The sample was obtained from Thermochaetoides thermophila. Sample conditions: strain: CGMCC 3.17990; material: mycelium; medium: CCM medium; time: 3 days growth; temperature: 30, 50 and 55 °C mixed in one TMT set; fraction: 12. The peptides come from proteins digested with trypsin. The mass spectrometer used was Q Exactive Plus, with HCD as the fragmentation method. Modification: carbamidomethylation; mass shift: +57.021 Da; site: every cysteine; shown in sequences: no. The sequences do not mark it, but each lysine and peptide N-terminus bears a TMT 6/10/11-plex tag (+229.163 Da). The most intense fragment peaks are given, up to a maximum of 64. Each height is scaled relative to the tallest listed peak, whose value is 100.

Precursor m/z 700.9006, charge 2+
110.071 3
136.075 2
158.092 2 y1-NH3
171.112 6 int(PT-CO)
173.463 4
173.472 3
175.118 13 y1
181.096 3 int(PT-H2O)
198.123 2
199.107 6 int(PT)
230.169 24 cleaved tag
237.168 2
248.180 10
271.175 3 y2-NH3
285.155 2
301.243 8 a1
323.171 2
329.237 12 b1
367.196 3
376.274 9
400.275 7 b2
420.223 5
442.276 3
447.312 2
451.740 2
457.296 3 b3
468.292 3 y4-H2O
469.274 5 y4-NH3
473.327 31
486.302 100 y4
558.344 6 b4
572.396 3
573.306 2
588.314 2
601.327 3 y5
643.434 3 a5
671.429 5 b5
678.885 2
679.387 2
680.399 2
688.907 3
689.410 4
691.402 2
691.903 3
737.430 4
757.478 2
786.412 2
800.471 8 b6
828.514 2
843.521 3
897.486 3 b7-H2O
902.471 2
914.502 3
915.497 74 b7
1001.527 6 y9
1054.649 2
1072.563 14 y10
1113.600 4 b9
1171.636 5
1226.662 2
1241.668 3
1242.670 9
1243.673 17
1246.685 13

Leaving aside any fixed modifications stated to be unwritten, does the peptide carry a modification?
No reportable modification.

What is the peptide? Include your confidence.
VAGTLEDPTLR [very high]